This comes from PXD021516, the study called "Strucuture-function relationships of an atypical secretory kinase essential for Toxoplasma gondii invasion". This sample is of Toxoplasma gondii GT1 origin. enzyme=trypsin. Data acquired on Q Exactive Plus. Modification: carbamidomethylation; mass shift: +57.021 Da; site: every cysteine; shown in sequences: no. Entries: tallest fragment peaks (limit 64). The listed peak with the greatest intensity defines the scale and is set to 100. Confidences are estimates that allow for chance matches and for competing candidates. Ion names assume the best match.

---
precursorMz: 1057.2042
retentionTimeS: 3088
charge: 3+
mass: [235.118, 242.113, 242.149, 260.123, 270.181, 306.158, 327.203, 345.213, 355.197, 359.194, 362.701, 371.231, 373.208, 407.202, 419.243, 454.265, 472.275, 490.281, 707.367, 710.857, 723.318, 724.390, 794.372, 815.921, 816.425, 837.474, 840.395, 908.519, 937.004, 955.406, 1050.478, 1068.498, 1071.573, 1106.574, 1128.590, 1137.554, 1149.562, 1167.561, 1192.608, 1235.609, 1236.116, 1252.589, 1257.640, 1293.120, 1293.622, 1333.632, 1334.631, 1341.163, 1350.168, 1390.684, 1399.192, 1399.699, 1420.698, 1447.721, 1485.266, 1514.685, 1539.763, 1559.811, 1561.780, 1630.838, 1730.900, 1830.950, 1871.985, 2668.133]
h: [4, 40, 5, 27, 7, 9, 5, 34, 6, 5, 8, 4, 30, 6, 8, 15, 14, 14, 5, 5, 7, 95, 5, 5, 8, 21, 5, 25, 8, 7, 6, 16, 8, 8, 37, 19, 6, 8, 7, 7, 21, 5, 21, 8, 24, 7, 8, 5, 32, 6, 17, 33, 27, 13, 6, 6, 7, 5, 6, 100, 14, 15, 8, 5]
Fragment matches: 306.158 = y2 +MR, 419.243 = y3 +I, 490.281 = y4 +A, 724.390 = y6 +PH, 362.701 = y6++, 837.474 = y7 +L, 908.519 = y8 +A, 1071.573 = y9 +Y, 1128.590 = y10 +G, 1257.640 = y11 +E, 1420.698 = y12 +Y, 710.857 = y12++, 1630.838 = y14 +PI, 815.921 = y14++, 1830.950 = y16 +TV, 1235.609 = y23++, 1293.120 = y24++ +D, 1399.192 = y26++ +VL, 260.123 = b3 +TTG, 373.208 = b4 +I, 472.275 = b5 +V, 1539.763 = b16, 707.367 = y6-NH3, 1341.163 = y25-NH3++, 1390.684 = y26-NH3++, 242.113 = b3-H2O, 355.197 = b4-H2O, 454.265 = b5-H2O, 345.213 = a4, 235.118 = int. PH, 270.181 = int. GIV, 371.231 = int. TGIV, 816.425 = y14++ isotope, 1236.116 = y23++ isotope, 1293.622 = y24++ isotope, 1399.699 = y26++ isotope
Top hit: TTGIVLDSGDGVSHTVPIYEGYALPHAIMR [secure]
Modifications: none
Chemical formula: C141H221N37O44S
Monoisotopic mass: 3168.5914 Da
Intensity explained: 75%
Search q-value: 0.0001
Source protein: Actin (ACT1, P53476)
Protein positions: 149-178
Species: Toxoplasma gondii
Stretches of unproven order: T1-G3, S8-H14, T15-V16, P17-I18, P25-H26, M29-R30